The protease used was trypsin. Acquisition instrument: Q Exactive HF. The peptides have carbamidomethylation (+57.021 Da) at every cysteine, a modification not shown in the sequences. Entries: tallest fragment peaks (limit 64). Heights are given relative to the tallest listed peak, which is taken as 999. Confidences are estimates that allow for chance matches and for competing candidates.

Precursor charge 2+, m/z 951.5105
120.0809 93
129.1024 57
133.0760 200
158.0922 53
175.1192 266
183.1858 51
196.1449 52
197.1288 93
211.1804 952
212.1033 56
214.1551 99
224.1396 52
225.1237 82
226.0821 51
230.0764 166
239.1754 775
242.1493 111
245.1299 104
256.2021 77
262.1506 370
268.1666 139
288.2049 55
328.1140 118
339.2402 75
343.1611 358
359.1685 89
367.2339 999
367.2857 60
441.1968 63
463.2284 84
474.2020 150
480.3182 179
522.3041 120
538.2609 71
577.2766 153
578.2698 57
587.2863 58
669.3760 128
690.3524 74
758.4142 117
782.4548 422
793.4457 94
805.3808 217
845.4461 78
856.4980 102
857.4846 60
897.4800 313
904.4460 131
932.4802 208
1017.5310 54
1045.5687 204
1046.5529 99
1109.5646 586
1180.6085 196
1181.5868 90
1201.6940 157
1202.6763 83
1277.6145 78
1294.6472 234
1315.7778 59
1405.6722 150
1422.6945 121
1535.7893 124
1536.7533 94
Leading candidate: (+26.02)-VLQLQNAPDDIFSFIR (fairly high, 90%)
Mass error: +0.9 ppm
Backbone bonds with an ion: 12 of 15
Taxon: Planoprotostelium fungivorum
Neutral mass: 1901.006 Da
Peak identities: 367.23: b3; 211.18: a2; 239.18: b2; 1109.56: y9; 782.45: y6; 897.48: y7; 175.12: y1; 1294.65: y11; 1180.61: y10; 480.32: b4; 1405.67: y12-NH3; 669.38: y5; 1535.79: y13; 1422.69: y12; 522.30: y4; 328.11: int(PDD); 242.15: int(LQ); 214.16: int(LQ-CO); 793.45: b7; 120.08: F immonium; 1277.61: y11-NH3; 339.24: a3; 441.20: int(PDDI); 288.20: y2; 158.09: y1-NH3